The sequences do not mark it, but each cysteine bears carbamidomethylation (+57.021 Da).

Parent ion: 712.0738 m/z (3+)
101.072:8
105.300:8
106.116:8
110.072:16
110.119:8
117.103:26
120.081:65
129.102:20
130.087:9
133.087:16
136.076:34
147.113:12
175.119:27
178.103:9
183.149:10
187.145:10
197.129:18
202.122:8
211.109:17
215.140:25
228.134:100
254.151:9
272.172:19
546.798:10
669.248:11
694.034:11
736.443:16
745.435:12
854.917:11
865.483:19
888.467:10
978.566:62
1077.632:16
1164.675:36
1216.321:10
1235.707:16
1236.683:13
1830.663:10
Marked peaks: 175.119 y1, 272.172 y2, 736.443 y6, 865.483 y7, 978.566 y8, 1077.632 y9, 1164.675 y10, 1235.707 y11, 228.134 b2, 211.109 b2-17, 187.145 internal LT-28, 197.129 internal LT-18, 215.140 internal LT, 101.072 immonium Q, 110.072 immonium H
Best hit: VQLTLACLASVIETHLLPR - secure, 99%
Formula: C95H164N26O27S; Error: +0.7 ppm; Share of listed intensity explained: 54%; Source protein: Ubiquitin-protein ligase, putative (Tb04.5E12.890, Q580A5); Position in protein: 277-295; Protein's organism: Trypanosoma brucei; Precursor neutral mass: 2133.200 Da; Order not fixed by the main ion series: V1-Q2, L3-L8, T14-L17

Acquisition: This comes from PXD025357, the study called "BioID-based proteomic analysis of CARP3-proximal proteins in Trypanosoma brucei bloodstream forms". Taxonomy: Trypanosoma brucei. Recorded for this sample: material: cells; time: bloodstream form. The proteins had been digested by trypsin. For these measurements the instrument was Q Exactive. Processing: isotope clusters collapsed and converted to charge 1; other peaks left as measured.